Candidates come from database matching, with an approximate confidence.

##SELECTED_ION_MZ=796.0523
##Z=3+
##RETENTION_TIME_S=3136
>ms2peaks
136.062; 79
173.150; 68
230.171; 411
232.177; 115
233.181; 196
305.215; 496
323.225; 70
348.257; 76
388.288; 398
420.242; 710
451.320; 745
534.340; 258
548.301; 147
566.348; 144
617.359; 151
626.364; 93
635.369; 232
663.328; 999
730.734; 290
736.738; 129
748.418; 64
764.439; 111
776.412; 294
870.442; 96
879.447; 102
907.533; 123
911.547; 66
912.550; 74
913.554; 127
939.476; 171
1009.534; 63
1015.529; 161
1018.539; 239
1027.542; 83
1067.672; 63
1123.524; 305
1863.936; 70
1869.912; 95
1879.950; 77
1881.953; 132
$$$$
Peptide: [+304.2071]-DQDLYS[+79.9663]DK[+304.2071]S[+79.9663]DK[+304.2071]
Match confidence: 0.99
Calculated monoisotopic mass: 2385.1324 Da; Cleavages seen: 7 of 10
Peak labels:
663.328,b3+
451.320,y1+
420.242,b1+
305.215,intact tag
1123.524,b7-H3PO4+
776.412,b4+
534.340,y4-H3PO4++
635.369,y3-H3PO4+
939.476,b5+
548.301,b2+
566.348,y2+
748.418,a4+
1067.672,y4-H3PO4+

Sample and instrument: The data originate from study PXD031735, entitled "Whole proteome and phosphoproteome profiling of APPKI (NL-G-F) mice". The analysed material came from Mus musculus. Proteins were digested with trypsin. The measurements used Q Exactive HF as the mass spectrometer and HCD for fragmentation.